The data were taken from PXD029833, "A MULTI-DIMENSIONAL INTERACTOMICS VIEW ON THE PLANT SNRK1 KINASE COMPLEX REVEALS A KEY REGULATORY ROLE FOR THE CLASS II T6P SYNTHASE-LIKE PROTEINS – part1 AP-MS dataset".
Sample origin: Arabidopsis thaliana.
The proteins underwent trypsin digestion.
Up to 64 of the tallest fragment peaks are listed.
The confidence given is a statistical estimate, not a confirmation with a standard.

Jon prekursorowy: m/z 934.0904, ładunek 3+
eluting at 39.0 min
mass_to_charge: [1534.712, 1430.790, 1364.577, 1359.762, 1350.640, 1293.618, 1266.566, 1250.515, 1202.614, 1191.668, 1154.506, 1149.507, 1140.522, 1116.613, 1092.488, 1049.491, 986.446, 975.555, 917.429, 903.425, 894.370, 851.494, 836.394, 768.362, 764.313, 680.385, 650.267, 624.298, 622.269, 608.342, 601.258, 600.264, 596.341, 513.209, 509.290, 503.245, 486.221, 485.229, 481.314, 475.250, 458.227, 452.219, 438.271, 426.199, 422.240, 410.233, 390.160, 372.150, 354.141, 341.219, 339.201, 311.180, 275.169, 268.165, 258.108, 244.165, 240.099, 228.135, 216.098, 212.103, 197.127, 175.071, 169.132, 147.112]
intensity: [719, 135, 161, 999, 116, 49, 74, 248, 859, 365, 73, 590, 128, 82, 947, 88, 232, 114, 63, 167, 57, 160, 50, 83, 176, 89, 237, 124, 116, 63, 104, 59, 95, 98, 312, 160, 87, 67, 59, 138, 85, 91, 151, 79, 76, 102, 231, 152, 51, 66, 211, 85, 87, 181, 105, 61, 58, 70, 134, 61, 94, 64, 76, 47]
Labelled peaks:
mz,ion
147.11,y_1
275.17,y_3
422.24,y_4
624.30,y_6
1049.49,y_10
1293.62,y_12
1350.64,y_13
1534.71,y_15
836.39,y_16^2
986.45,y_18^2
1092.49,y_20^2
1149.51,y_21^2
175.07,b_2
390.16,b_4
503.25,b_5
1266.57,b_11
917.43,y_9-NH3
1140.52,y_21-H2O^2
258.11,b_3-H2O
372.15,b_4-H2O
485.23,b_5-H2O
486.22,b_5-NH3
600.26,b_6-NH3
475.25,a_5
426.20,internal-DPNV
513.21,internal-PDYH
601.26,internal-PSGPFD
650.27,internal-PDYHH
Matches:
  SSTNINPDYHHPSGPFDPNVDSFGAK, probability 99%
Calculated mass: 2799.2525 Da | Precursor error: -1.1 ppm | Residues the ladder does not order: T3-N4, P7-D8, Y9-H10, P12-S13, P15-F16, D17-V20, D21-S22, G24-A25